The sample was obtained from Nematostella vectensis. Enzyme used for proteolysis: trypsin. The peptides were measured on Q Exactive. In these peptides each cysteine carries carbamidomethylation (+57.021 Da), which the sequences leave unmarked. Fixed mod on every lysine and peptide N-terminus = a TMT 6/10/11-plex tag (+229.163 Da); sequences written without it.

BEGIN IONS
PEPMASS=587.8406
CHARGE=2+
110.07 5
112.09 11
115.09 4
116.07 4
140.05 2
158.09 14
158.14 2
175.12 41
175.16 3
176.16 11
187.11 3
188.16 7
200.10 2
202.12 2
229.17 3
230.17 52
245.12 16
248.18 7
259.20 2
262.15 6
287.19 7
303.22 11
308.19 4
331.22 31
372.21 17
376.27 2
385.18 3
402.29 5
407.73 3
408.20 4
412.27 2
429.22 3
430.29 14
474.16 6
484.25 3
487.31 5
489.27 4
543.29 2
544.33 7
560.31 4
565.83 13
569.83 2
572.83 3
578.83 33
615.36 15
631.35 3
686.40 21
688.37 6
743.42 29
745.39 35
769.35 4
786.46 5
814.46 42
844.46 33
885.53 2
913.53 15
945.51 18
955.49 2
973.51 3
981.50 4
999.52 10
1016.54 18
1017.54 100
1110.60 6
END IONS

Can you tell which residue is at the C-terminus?
Arginine [R].

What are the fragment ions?
112.09: imm. R-NH3
158.09: y1-NH3
175.12: y1
187.11: VS internal
200.10: GAA internal
230.17: tag ion
245.12: y2-NH3
262.15: y2
303.22: a1
331.22: b1
402.29: a2
412.27: b2-H2O
430.29: b2
487.31: b3
489.27: y5
543.29: y6-NH3
544.33: b4
560.31: y6
578.83: precursor-H2O(2+)
615.36: b5
631.35: y7
686.40: b6
688.37: y8
743.42: b7
745.39: y9
786.46: a8
814.46: b8
844.46: y10
885.53: a9
913.53: b9

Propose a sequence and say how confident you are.
TVGGAAGAVSR (prob. 99%)

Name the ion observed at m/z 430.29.
m/z: 430.29 | Ion: b2 | Description: the first 2 residues (TV), charge 1+

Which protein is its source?
Tudor domain-containing protein (NEMVEDRAFT_v1g246510, A7SP53), residues 3330 to 3340.

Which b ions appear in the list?
b1, b2, b3, b4, b5, b6, b7, b8 and b9.

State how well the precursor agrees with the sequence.
Since the calculated m/z is 587.8407, the error works out to -0.2 ppm.